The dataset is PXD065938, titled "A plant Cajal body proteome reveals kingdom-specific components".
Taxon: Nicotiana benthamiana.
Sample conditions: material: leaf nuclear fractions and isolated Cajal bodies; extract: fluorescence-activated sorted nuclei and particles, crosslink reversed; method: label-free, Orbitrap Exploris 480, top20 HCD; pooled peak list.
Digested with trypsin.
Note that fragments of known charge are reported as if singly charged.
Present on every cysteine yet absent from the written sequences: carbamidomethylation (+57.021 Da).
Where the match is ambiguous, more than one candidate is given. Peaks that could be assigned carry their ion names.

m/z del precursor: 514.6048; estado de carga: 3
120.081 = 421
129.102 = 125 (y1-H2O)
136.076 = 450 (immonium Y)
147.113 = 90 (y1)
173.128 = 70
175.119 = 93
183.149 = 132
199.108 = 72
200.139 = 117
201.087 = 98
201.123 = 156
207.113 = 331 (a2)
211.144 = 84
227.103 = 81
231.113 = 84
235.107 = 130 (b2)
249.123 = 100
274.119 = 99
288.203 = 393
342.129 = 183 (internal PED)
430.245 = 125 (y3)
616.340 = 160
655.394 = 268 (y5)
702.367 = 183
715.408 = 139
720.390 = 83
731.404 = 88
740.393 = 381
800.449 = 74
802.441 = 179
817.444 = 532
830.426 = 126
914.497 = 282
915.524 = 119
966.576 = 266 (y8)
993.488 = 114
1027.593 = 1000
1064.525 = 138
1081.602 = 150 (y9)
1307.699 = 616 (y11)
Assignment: YAPEDPTLPKPWK - near certain, 99%
PTMs: none
Chemical formula: C74H108N16O20
Intensity explained: 33%
Backbone bonds with an ion: 6 of 12
Neutral mass: 1540.793 Da
Order not fixed by the main ion series: Y1-A2, P3-E4, P6-L8, P9-K10, P11-W12